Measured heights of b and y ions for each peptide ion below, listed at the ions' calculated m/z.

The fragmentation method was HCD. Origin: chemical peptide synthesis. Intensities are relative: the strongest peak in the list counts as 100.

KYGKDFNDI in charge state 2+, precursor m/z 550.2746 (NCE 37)
132.102 : 74 = y1; 247.129 : 40 = y2; 292.166 : 32 = b2; 349.187 : 44 = b3; 370.192 : 7 = b6(2+); 404.695 : 36 = y7(2+);
427.214 : 5 = b7(2+); 477.282 : 40 = b4; 484.727 : 29 = b8(2+); 508.240 : 7 = y4; 592.309 : 25 = b5; 739.377 : 60 = b6;
751.362 : 23 = y6; 808.384 : 100 = y7; 853.420 : 33 = b7; 968.447 : 49 = b8; 971.447 : 72 = y8

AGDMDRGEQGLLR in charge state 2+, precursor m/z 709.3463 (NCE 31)
129.066 : 1 = b2; 175.119 : 32 = y1; 244.093 : 13 = b3; 288.203 : 3 = y2; 401.287 : 2 = y3; 458.309 : 5 = y4;
464.770 : 70 = y8(2+); 490.160 : 2 = b5; 509.206 : 2 = b10(2+); 586.367 : 13 = y5; 587.803 : 100 = y10(2+); 645.317 : 9 = y11(2+);
646.261 : 8 = b6; 772.431 : 22 = y7; 832.325 : 15 = b8; 960.384 : 5 = b9; 1017.405 : 9 = b10; 1130.490 : 12 = b11;
1243.574 : 17 = b12

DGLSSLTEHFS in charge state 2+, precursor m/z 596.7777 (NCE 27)
106.050 : 3 = y1; 173.056 : 10 = b2; 253.118 : 5 = y2; 286.140 : 44 = b3; 367.179 : 1 = y6(2+); 373.172 : 21 = b4;
390.177 : 16 = y3; 454.211 : 4 = y8(2+); 460.204 : 4 = b5; 470.722 : 2 = b9(2+); 510.753 : 7 = y9(2+); 519.220 : 10 = y4;
539.264 : 1 = y10(2+); 544.256 : 1 = b10(2+); 573.288 : 3 = b6; 620.267 : 36 = y5; 674.336 : 1 = b7; 733.352 : 22 = y6;
803.378 : 4 = b8; 820.384 : 46 = y7; 907.416 : 100 = y8; 940.437 : 3 = b9; 1020.500 : 2 = y9; 1087.505 : 2 = b10

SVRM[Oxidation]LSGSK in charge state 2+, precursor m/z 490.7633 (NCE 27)
147.113 : 100 = y1; 187.108 : 11 = b2; 234.145 : 19 = y2; 291.166 : 25 = y3; 343.209 : 10 = b3; 378.198 : 14 = y4;
397.713 : 8 = y7(2+); 417.711 : 13 = b8(2+); 447.247 : 6 = y8(2+); 603.328 : 8 = b5; 638.318 : 7 = y6; 690.360 : 16 = b6;
747.382 : 30 = b7; 794.419 : 9 = y7; 834.414 : 45 = b8

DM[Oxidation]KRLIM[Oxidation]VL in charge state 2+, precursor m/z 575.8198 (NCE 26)
132.102 : 5 = y1; 231.170 : 17 = y2; 263.070 : 8 = b2; 378.206 : 16 = y3; 387.221 : 3 = b6(2+); 444.789 : 3 = y7(2+);
460.738 : 48 = b7(2+); 491.290 : 2 = y4; 510.272 : 100 = b8(2+); 518.306 : 36 = y8(2+); 547.266 : 4 = b4; 604.374 : 1 = y5;
660.350 : 5 = b5; 760.475 : 5 = y6; 773.434 : 26 = b6; 888.570 : 8 = y7; 920.469 : 17 = b7; 1019.538 : 3 = b8

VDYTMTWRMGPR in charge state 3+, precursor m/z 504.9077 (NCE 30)
175.119 : 1 = y1; 215.103 : 11 = b2; 329.193 : 1 = y3; 401.711 : 2 = y6(2+); 452.235 : 5 = y7(2+); 460.234 : 2 = y4;
479.214 : 1 = b4; 517.755 : 15 = y8(2+); 568.279 : 36 = y9(2+); 649.810 : 100 = y10(2+); 707.324 : 96 = y11(2+)

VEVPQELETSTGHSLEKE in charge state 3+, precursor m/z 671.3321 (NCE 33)
148.060 : 9 = y1; 229.118 : 100 = b2; 276.155 : 14 = y2; 328.187 : 6 = b3; 371.690 : 1 = y6(2+); 400.201 : 1 = y7(2+);
405.198 : 4 = y3; 450.725 : 1 = y8(2+); 494.241 : 1 = y9(2+); 518.282 : 2 = y4; 544.765 : 2 = y10(2+); 605.314 : 7 = y5;
609.286 : 2 = y11(2+); 665.828 : 2 = y12(2+); 730.349 : 4 = y13(2+); 742.373 : 3 = y6; 794.378 : 3 = y14(2+); 799.394 : 6 = y7;
842.905 : 22 = y15(2+); 892.439 : 3 = y16(2+); 900.442 : 3 = y8; 987.474 : 5 = y9; 1088.522 : 8 = y10; 1217.564 : 7 = y11;
1330.649 : 5 = y12; 1459.691 : 5 = y13; 1587.750 : 1 = y14

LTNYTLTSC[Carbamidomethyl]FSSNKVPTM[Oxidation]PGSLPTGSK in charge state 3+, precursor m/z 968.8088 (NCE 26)
147.113 : 4 = y1; 215.139 : 14 = b2; 234.145 : 4 = y2; 329.182 : 20 = b3; 422.232 : 5 = y9(2+); 489.267 : 46 = y5;
492.245 : 20 = b4; 495.750 : 6 = y10(2+); 593.293 : 17 = b5; 594.800 : 47 = y12(2+); 602.351 : 6 = y6; 689.383 : 6 = y7;
706.377 : 10 = b6; 708.382 : 6 = y14(2+); 807.425 : 7 = b7; 808.919 : 9 = y16(2+); 843.457 : 70 = y9; 852.435 : 12 = y17(2+);
925.969 : 12 = y18(2+); 990.492 : 8 = y10; 1005.985 : 20 = y19(2+); 1049.501 : 33 = y20(2+); 1100.025 : 62 = y21(2+); 1156.567 : 38 = y22(2+);
1188.593 : 100 = y12; 1207.091 : 37 = y23(2+); 1208.580 : 12 = b22(2+); 1257.106 : 8 = b23(2+); 1287.661 : 11 = y13; 1288.622 : 21 = y24(2+);
1345.644 : 22 = y25(2+); 1379.657 : 5 = b26(2+); 1716.826 : 13 = b15

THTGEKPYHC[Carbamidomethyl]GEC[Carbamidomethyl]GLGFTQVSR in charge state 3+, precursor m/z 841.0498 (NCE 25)
175.119 : 7 = y1; 239.114 : 80 = b2; 340.162 : 20 = b3; 489.278 : 7 = y4; 526.251 : 9 = b9(2+); 590.326 : 10 = y5;
606.267 : 8 = b10(2+); 654.321 : 7 = b6; 699.299 : 21 = b12(2+); 735.827 : 13 = y13(2+); 737.394 : 9 = y6; 779.314 : 13 = b13(2+);
794.416 : 30 = y7; 804.356 : 18 = y14(2+); 864.367 : 23 = b15(2+); 892.878 : 6 = b16(2+); 914.437 : 8 = b8; 934.414 : 36 = y16(2+);
964.521 : 13 = y9; 998.462 : 8 = y17(2+); 1080.965 : 10 = b19(2+); 1091.494 : 36 = y19(2+); 1124.552 : 17 = y10; 1142.018 : 100 = y20(2+);
1310.616 : 8 = y12; 1470.646 : 8 = y13

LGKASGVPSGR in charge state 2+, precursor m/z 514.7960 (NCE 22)
299.208 : 2 = b3; 370.245 : 2 = b4; 416.225 : 3 = y4; 429.743 : 3 = y9(2+); 457.277 : 1 = b5; 458.254 : 2 = y10(2+);
514.298 : 33 = b6; 515.294 : 100 = y5; 572.315 : 1 = y6; 613.367 : 3 = b7; 659.347 : 4 = y7; 730.384 : 4 = y8

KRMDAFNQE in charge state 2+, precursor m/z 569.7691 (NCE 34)
148.060 : 100 = y1; 266.139 : 1 = b4(2+); 276.119 : 7 = y2; 285.203 : 3 = b2; 375.192 : 9 = b6(2+); 390.162 : 4 = y3;
416.244 : 1 = b3; 432.213 : 15 = b7(2+); 496.243 : 11 = b8(2+); 531.271 : 13 = b4; 537.230 : 3 = y4; 602.308 : 12 = b5;
749.376 : 55 = b6; 863.419 : 45 = b7; 991.478 : 3 = b8

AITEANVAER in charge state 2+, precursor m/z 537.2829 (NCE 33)
175.119 : 16 = y1; 185.128 : 49 = b2; 286.176 : 11 = b3; 294.659 : 1 = y5(2+); 304.162 : 6 = y2; 330.177 : 1 = y6(2+);
375.199 : 26 = y3; 394.698 : 1 = y7(2+); 415.219 : 2 = b4; 445.222 : 6 = y8(2+); 474.267 : 12 = y4; 501.764 : 1 = y9(2+);
588.310 : 29 = y5; 600.299 : 1 = b6; 659.347 : 67 = y6; 699.367 : 1 = b7; 788.390 : 30 = y7; 889.437 : 100 = y8;
1002.521 : 1 = y9

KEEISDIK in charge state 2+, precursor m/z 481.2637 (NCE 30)
147.113 : 66 = y1; 258.145 : 6 = b2; 260.197 : 100 = y2; 375.224 : 1 = y3; 387.187 : 4 = b3; 462.256 : 6 = y4;
500.271 : 2 = b4; 575.340 : 5 = y5; 702.330 : 48 = b6; 704.383 : 20 = y6; 815.415 : 10 = b7; 833.425 : 28 = y7